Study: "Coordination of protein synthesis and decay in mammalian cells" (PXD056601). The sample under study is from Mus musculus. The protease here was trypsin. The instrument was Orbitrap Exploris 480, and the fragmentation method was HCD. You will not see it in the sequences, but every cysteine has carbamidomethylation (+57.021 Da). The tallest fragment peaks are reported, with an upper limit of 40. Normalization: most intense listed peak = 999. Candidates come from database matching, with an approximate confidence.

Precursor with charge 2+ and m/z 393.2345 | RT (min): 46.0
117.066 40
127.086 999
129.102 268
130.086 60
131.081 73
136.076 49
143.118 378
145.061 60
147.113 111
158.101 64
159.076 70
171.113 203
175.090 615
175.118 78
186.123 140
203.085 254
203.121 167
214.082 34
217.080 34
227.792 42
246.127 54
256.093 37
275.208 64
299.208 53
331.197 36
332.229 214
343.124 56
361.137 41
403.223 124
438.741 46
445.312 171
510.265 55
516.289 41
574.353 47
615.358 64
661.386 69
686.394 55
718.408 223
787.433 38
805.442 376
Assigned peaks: {"y1": 175.118, "y4": 516.289, "y5": 615.358, "y6": 686.394, "b2": 171.113, "a2": 143.118}
Best match: VAVNVQR - 90%
PTMs: none
Calculated monoisotopic mass: 784.4555 Da
Error: -1.4 ppm
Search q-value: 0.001
From protein: Ras GTPase-activating protein 4 (Rasa4, Q6PFQ7)
Residues: 215-221
Taxon: Mus musculus
Precursor neutral mass: 784.454 Da